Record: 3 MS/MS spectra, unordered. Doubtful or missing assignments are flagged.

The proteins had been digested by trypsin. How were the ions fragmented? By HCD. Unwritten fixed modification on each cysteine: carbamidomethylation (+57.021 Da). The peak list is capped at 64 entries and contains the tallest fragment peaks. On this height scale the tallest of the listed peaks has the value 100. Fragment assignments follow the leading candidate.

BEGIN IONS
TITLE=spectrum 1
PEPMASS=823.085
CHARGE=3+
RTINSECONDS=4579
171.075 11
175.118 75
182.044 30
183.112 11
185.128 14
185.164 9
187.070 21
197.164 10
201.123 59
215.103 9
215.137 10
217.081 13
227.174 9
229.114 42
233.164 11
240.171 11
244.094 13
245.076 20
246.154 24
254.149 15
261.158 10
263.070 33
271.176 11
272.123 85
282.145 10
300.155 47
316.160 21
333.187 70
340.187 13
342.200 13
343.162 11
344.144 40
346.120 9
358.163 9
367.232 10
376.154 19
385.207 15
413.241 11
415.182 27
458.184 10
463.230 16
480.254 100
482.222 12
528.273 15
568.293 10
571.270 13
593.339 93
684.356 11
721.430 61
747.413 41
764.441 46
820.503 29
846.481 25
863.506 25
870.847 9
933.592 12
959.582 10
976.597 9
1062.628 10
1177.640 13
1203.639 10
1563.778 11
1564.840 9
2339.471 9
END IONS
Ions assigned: nothing assigned
Proposed peptide: no reliable match

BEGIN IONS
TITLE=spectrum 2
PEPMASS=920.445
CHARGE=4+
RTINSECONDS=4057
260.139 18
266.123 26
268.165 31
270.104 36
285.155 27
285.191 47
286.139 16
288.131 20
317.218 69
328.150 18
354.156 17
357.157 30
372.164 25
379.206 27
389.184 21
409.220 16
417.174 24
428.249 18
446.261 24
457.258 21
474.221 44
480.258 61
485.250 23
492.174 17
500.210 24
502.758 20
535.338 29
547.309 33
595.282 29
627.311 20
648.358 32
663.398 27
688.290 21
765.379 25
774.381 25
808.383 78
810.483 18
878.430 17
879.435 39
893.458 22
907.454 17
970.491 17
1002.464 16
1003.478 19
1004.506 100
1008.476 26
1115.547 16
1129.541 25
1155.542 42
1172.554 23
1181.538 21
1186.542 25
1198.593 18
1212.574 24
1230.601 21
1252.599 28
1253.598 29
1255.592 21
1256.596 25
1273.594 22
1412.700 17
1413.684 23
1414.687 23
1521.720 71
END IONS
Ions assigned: y3 +LGK 317.218, y4 +E 446.261, y5 +T 547.309, y6 +T 648.358, y7 +C 808.383, y8 +V 907.454, y9 +P 1004.506, y9^2+ 502.758, y14 1521.720, y18^2+ 1003.478, b2 +IK[Carbamyl] 285.191, b4 +LH 535.338, b5 +Q 663.398, b7 +FC 970.491, b9 +SD 1172.554, b10 +T 1273.594, y4-H2O 428.249, b2-NH3 268.165, b10-H2O 1255.592, int HQ 266.123, int FSH-H2O 354.156, int PVC 357.157, int FSH 372.164, int LHQ 379.206, int TWT 389.184, int PGDF 417.174, int LFSH 485.250, int CTTE 492.174, b10-H2O M+1 1256.596
Proposed peptide: IK[Carbamyl]LHQFCSDTWTILFSHPGDFTPVCTTELGK 60%; alternatively [Carbamyl]-IKLHQFCSDTWTILFSHPGDFTPVCTTELGK 30%
The doubt is over which residue is modified.

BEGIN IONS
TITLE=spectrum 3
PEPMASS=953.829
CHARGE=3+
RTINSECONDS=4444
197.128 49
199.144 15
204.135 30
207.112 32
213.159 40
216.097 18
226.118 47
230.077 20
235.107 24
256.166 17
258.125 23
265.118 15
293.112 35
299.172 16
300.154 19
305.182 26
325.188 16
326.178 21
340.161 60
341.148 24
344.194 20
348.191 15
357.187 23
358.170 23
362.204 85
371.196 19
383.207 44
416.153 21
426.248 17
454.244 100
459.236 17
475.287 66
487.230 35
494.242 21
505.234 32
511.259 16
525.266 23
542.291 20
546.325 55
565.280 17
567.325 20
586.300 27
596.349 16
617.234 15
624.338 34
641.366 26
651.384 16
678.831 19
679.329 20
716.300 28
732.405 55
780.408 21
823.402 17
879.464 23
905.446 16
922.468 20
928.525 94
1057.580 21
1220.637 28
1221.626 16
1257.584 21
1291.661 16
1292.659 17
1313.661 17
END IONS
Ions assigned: y2 +GK 204.135, y3 +T 305.182, y4 +G 362.204, y5 +I 475.287, y6 +A 546.325, y7 +W 732.405, y9 +PV 928.525, y11 +YE 1220.637, y12 +A 1291.661, b3 +AIA 256.166, b4 +D 371.196, b5 +K[Carbamyl] 542.291, b6 +V 641.366, b11 1257.584, b12^2+ +V 678.831, y4-H2O 344.194, b5-NH3 525.266, b6-NH3 624.338, int GTG 216.097, int IAD 300.154, int LAY 348.191, int ADK[Carbamyl] 358.170, int PVW 383.207, int NWD 416.153, int PVWA 454.244, int VSNW 487.230, b12^2+ M+1 679.329, y12 M+1 1292.659
Proposed peptide: AIADK[Carbamyl]VSNWDNVVLAYEPVWAIGTGK 90%